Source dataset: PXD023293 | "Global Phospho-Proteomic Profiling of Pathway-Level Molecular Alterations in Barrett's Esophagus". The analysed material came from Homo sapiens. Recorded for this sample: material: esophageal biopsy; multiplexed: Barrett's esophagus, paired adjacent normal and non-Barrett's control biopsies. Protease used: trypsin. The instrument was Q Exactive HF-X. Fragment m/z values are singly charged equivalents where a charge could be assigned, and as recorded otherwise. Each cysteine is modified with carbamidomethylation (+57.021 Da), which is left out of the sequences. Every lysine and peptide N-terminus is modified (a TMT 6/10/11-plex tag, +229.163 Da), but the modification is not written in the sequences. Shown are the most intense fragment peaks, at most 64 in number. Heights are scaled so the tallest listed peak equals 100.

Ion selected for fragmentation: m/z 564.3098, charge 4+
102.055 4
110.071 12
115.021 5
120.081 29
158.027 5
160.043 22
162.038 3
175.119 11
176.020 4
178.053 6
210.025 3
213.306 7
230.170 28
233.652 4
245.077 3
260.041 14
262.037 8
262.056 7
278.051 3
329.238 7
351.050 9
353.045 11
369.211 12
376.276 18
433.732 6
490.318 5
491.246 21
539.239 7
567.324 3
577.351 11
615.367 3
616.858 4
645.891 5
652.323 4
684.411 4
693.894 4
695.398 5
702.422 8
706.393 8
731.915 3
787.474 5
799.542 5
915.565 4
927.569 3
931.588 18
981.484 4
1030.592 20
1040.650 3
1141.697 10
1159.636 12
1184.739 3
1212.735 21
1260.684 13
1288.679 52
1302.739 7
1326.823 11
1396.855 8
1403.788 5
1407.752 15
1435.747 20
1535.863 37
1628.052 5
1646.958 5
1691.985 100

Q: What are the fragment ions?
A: 376.28 is y1, 490.32 is y2, 577.35 is y3, 706.39 is y4, 329.24 is b1, 915.57 is b4, 1030.59 is b5, 1159.64 is b6, 1288.68 is b7, 1435.75 is b8, 1260.68 is a7, 1407.75 is a8, 102.06 is Imm-E, 120.08 is Imm-F, 230.17 is whole tag

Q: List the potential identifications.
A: VNKDDEEFIESNK, probability 0.99

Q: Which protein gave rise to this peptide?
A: Ceruloplasmin (CP, P00450), residues 945 to 957.

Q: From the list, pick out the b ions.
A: b1, b4, b5, b6, b7 and b8.

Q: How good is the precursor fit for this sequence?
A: Theoretical m/z 564.3097; mass error +0.2 ppm.